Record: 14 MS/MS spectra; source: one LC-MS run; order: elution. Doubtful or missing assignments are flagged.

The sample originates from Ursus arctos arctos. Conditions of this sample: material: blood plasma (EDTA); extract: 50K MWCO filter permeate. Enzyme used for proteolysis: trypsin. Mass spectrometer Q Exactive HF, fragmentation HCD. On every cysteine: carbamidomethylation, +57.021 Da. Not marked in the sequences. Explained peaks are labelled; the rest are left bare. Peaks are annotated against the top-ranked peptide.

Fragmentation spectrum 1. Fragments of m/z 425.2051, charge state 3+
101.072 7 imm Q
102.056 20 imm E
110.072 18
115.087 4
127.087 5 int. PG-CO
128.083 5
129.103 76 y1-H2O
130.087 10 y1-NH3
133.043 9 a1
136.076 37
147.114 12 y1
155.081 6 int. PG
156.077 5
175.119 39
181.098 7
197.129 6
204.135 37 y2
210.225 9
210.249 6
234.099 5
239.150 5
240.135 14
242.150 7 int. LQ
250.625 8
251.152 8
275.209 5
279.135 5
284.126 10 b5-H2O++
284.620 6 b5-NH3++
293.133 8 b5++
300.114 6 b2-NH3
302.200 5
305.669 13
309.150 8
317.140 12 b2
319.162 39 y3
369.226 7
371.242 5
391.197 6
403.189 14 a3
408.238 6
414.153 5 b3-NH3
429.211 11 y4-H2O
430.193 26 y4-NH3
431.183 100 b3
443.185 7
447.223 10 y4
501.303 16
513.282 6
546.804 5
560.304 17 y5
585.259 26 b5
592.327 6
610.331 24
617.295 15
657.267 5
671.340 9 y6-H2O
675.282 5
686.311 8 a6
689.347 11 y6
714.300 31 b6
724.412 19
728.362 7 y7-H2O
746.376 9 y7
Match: CRNPGELQN[Deamidated]GK [almost certain, 99%]
PTMs: deamidation on N9 | Chemical formula: C50H84N18O19S | Theoretical neutral mass: 1272.5881 Da | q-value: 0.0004 | Order not fixed by the main ion series: C1-R2

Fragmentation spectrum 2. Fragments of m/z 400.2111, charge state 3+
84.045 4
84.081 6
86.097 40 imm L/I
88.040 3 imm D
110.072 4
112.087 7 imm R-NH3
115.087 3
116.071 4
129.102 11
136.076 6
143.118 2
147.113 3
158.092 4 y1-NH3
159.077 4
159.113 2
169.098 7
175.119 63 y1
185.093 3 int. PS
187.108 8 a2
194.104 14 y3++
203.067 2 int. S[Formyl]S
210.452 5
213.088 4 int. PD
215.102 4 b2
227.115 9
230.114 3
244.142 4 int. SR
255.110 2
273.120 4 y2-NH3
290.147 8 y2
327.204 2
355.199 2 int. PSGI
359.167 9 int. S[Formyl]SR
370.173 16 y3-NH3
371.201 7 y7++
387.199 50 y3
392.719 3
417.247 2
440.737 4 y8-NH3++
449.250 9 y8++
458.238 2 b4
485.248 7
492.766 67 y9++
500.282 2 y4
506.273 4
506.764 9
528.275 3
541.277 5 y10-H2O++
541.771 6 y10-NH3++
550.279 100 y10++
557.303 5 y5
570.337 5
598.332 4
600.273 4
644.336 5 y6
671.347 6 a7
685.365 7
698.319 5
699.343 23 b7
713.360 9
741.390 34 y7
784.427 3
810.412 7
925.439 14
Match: VS[Formyl]SRPSGIPDR [about even, 55%] / VSS[Formyl]RPSGIPDR [less likely, 35%]
Localization is not certain.

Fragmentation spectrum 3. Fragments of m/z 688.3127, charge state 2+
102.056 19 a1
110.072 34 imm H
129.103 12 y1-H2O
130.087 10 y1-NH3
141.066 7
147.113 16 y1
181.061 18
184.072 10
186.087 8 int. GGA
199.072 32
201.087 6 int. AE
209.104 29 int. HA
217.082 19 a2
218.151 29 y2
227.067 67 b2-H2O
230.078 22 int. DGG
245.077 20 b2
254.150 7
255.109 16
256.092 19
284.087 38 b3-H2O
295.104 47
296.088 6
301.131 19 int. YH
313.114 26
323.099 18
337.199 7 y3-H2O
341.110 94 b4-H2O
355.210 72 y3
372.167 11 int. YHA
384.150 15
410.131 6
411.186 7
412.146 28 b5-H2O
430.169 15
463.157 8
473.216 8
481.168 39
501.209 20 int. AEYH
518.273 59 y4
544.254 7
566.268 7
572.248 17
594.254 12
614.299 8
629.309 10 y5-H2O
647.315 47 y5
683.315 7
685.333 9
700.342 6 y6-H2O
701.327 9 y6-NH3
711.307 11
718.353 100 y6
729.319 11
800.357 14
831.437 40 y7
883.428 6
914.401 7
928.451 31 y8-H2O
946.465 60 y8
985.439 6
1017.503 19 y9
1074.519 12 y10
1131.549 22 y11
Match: EDGGAS[Formyl]LAEYHAK [highly likely, 90%]
PTMs: formylation on S6 | Chemical formula: C58H86N16O23 | Theoretical neutral mass: 1374.6052 Da | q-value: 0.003 | From protein: Apolipoprotein A-I (APOA1, A0A452S0P0) | Order not fixed by the main ion series: E1-D2

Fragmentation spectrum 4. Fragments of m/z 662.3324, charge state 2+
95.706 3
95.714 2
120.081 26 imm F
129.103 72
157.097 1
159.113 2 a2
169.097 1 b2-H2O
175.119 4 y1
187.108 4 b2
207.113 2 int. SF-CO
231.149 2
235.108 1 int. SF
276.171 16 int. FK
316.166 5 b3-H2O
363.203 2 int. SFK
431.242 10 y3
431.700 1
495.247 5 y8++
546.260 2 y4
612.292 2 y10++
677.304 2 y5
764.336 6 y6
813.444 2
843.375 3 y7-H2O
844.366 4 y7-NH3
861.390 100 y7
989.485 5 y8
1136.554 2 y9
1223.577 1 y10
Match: VSFKPSMDQQR at M+1 [almost certain, 99%]
PTMs: none | Chemical formula: C56H91N17O18S | Theoretical neutral mass: 1321.6449 Da | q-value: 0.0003 | Order not fixed by the main ion series: none

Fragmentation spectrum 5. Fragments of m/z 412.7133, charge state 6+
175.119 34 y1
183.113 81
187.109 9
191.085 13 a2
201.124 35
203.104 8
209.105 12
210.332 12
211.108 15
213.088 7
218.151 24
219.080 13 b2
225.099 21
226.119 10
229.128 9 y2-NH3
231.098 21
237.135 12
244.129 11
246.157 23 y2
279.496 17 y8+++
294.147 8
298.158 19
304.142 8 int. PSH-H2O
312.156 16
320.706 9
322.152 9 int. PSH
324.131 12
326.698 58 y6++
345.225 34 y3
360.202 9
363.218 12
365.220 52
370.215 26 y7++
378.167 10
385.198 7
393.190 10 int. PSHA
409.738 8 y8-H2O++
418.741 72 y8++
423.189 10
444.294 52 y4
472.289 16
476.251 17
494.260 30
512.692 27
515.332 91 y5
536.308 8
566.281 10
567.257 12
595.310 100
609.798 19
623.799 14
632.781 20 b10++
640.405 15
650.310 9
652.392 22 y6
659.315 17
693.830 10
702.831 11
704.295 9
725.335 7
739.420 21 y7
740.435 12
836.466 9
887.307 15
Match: MSVDKYKDCHLASVPSHAVVAR at M+1 [highly likely, 90%]
PTMs: only the fixed ones | Chemical formula: C106H172N32O32S2 | Theoretical neutral mass: 2469.2257 Da | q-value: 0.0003 | Order not fixed by the main ion series: M1-S2, V3-H10, L11-V14

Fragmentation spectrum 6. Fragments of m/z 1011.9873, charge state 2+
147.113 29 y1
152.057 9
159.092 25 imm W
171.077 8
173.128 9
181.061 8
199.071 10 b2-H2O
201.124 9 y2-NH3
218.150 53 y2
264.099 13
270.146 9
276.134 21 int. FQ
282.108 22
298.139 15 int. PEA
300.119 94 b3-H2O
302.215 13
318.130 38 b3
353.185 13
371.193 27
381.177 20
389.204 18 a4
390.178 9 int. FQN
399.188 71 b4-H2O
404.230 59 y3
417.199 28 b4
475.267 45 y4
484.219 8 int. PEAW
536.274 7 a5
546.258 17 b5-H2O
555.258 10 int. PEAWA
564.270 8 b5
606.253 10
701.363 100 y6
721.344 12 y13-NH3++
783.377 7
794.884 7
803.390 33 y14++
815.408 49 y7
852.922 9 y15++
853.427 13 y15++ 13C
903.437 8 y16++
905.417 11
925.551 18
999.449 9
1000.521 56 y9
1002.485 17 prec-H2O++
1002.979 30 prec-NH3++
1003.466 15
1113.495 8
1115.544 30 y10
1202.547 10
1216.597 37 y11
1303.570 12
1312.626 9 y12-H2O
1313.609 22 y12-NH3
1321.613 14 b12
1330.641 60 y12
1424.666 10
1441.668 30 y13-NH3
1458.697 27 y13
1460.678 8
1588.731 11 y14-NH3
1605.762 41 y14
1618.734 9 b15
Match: ESTVFQNTDGKNPEAWAK at M+1 [almost certain, 99%]
PTMs: none | Chemical formula: C88H132N24O31 | Theoretical neutral mass: 2020.9490 Da | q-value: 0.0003 | Order not fixed by the main ion series: E1-S2, G10-K11, P13-E14

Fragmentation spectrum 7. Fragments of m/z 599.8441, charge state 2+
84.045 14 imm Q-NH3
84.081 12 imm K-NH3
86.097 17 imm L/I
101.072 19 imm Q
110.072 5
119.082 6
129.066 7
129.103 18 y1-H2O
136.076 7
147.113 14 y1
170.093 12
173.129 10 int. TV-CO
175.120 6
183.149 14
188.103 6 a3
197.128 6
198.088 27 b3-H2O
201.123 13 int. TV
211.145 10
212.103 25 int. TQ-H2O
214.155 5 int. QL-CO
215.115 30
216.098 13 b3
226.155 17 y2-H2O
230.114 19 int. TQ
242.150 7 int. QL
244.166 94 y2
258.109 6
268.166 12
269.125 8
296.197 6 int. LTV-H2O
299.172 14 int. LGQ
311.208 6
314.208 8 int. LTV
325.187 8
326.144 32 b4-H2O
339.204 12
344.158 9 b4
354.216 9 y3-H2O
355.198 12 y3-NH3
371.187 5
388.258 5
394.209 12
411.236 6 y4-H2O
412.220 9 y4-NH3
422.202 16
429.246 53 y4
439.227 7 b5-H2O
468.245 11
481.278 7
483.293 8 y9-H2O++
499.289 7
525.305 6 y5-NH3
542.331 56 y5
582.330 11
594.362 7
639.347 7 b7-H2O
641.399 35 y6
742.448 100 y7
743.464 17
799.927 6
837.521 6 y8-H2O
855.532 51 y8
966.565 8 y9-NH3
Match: GGTQLTVLGQPK [almost certain, 99%]
PTMs: none | Chemical formula: C52H91N15O17 | Theoretical neutral mass: 1197.6717 Da | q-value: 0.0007 | Cleavage: one end was not made by the enzyme | Order not fixed by the main ion series: G1-T3, G9-Q10

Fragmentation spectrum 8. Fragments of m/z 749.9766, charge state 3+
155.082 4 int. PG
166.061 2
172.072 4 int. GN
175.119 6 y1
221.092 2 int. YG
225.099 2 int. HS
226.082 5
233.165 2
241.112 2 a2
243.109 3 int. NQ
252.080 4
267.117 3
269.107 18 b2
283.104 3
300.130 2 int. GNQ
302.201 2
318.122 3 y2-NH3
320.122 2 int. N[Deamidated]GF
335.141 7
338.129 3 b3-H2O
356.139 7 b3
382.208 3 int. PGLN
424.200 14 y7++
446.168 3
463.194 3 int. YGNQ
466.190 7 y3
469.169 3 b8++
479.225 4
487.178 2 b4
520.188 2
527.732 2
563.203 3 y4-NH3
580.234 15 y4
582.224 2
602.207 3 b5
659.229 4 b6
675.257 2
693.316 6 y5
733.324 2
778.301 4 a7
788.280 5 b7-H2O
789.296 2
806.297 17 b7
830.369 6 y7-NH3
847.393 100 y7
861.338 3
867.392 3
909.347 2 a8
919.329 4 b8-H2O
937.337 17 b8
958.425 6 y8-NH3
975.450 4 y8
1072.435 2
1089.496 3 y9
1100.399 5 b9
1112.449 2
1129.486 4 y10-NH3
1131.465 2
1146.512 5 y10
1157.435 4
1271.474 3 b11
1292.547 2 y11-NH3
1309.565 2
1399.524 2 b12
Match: MHSMN[Deamidated]GFMYGNQPGLNMCR at M+2 [highly likely, 90%]
PTMs: deamidation on N5 | Chemical formula: C92H140N28O28S5 | Theoretical neutral mass: 2244.8995 Da | Order not fixed by the main ion series: M1-H2, P13-G14, M17-C18

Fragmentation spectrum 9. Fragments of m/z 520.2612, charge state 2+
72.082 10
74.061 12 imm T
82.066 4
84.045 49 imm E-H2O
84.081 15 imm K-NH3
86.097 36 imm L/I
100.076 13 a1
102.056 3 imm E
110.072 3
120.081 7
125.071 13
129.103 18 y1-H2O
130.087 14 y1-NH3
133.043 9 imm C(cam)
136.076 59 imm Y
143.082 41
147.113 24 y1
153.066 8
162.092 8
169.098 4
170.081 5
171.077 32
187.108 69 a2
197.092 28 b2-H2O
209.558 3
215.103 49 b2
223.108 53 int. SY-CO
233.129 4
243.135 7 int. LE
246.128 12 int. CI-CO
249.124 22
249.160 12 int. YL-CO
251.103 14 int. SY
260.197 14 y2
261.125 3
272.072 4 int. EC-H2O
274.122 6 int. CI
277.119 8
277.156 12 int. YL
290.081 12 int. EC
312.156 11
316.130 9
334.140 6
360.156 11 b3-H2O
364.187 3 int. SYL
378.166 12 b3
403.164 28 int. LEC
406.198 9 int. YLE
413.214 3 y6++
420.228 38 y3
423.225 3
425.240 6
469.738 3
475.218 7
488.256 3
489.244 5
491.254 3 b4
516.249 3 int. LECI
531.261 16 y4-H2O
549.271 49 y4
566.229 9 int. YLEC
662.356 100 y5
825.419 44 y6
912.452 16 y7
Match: [Delta:H(2)C(2)]-TSYLECIK [highly likely, 85%]
PTMs: an acetaldehyde adduct on the N-terminus | Theoretical neutral mass: 1038.5056 Da | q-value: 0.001 | Order not fixed by the main ion series: none

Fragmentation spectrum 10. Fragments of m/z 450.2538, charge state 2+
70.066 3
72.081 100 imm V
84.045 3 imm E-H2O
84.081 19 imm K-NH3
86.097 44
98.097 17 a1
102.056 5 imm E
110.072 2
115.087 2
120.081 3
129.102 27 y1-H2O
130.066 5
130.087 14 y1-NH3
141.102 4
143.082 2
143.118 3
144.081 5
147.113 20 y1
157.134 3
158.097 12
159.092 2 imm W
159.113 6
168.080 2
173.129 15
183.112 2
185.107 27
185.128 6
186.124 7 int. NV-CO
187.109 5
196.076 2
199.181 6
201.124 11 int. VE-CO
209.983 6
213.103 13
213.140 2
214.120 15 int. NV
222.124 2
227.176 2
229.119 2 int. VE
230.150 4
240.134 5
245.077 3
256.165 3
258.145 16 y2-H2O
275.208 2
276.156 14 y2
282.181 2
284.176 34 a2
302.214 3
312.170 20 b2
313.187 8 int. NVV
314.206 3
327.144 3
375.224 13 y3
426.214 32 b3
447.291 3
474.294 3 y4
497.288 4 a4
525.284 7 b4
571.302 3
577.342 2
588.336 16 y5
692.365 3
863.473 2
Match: [Delta:H(2)C(2)]-VWNVVEK [highly likely, 90%]
PTMs: an acetaldehyde adduct on the N-terminus | Theoretical neutral mass: 898.4913 Da | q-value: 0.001 | Order not fixed by the main ion series: V1-W2

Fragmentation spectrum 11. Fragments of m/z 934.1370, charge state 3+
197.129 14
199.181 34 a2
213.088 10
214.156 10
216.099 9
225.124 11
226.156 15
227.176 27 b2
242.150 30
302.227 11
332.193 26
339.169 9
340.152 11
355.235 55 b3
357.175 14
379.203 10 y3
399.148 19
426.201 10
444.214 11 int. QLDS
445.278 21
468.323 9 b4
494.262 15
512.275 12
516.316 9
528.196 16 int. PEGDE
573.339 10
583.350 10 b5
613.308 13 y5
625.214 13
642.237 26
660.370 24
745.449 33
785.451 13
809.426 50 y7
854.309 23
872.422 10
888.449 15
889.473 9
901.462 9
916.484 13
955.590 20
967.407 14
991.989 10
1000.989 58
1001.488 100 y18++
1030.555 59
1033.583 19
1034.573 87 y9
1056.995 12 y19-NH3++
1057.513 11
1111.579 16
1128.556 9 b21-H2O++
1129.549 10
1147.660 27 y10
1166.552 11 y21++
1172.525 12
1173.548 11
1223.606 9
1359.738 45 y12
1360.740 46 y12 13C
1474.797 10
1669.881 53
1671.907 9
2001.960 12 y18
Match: LLQLDSQPEGDEN[Deamidated]PDIPKPVSFTMK at M+1 [more likely than not, 65%] / LLQLDSQPEGDENPDIPKPVSFTMK at M+2 [less likely, 25%]
The 1 Da shift has two readings: isotope or deamidation.

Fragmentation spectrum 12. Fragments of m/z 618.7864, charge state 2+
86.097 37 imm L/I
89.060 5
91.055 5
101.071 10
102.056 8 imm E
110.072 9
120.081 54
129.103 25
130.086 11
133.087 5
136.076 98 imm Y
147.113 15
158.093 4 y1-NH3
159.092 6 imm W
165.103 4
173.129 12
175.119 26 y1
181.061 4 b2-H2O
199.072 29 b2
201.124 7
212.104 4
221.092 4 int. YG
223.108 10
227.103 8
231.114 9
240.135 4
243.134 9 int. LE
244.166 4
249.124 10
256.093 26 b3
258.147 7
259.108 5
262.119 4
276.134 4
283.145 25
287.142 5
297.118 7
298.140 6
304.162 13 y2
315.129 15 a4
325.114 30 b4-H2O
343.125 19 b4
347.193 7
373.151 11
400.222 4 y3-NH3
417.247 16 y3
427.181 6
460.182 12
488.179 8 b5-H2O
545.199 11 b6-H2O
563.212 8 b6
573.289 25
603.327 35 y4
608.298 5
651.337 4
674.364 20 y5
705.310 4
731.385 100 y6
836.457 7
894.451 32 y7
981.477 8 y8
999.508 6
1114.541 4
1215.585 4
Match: TN[Ammonia-loss]GSYGAWLER [more likely than not, 75%]

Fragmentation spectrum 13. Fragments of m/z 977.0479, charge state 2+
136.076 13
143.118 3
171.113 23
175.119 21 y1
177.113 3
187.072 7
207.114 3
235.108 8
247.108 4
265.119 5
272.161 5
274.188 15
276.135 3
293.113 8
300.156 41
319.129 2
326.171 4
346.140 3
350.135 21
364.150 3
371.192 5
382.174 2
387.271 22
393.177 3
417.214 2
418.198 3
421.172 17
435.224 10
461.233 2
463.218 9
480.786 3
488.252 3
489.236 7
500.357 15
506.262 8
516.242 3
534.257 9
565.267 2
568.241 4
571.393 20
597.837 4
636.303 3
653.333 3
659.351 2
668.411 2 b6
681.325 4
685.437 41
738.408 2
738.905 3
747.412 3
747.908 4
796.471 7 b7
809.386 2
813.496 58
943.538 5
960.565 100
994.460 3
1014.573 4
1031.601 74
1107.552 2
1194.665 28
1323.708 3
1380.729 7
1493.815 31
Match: VVREAIQRVHPGGPQGPR [less likely, 30%]

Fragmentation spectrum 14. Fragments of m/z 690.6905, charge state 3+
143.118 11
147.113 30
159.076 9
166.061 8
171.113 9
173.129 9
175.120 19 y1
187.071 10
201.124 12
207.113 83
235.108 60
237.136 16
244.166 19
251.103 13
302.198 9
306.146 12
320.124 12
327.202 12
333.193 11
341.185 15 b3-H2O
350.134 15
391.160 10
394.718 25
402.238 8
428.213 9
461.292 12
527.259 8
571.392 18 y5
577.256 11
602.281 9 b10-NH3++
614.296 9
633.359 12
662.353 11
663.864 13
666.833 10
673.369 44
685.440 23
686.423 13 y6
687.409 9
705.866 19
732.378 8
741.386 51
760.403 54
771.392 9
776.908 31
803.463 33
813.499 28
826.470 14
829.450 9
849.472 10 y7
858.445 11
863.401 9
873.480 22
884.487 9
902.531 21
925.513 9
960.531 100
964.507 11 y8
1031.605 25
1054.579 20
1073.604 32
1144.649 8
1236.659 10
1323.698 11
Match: KTEGIHEFYDYDVALIR at M+1 [more likely than not, 65%]